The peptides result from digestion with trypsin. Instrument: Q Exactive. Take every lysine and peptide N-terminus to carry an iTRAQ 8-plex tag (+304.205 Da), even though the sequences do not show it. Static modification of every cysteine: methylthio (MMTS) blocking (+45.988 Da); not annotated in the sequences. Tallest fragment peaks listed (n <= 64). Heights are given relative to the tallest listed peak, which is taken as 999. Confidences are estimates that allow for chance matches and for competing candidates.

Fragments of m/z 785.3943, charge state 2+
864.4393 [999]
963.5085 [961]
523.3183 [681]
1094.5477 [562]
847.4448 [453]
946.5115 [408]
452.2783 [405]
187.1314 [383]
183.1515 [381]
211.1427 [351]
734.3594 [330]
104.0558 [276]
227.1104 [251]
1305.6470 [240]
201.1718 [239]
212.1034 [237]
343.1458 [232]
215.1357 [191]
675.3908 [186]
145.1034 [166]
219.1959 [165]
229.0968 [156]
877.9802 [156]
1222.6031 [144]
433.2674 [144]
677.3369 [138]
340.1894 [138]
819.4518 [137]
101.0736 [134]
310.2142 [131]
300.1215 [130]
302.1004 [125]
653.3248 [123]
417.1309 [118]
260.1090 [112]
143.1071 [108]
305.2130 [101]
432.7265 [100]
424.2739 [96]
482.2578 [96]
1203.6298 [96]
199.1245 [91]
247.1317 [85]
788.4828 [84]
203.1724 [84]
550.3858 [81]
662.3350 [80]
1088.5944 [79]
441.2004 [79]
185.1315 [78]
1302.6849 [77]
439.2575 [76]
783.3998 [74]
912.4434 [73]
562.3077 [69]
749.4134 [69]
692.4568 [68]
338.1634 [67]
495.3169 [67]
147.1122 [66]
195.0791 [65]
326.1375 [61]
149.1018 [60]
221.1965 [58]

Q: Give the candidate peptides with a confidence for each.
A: {"FAPEDVMQTID": 0.99}

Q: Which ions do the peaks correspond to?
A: 247.1317 is y2, 305.2130 is cleaved tag, 441.2004 is PEDV internal, 452.2783 is b1, 523.3183 is b2, 749.4134 is b4, 864.4393 is b5, 963.5085 is b6, 1094.5477 is b7, 1222.6031 is b8, 1305.6470 is b9-H2O

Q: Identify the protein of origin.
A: Putative translation protein SH3 (Lalb_Chr09g0323581, A0A6A4PYP3, Lupinus albus), residues 136 to 146 (not unique: other genes encoding it, 4).

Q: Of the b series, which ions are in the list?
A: b1, b2, b4, b5, b6, b7 and b8.

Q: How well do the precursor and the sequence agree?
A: Compared with the calculated m/z (785.3922), the error amounts to +2.6 ppm.

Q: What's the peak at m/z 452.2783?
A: m/z 452.2783, ion b1, the first residue (F), charge 1+.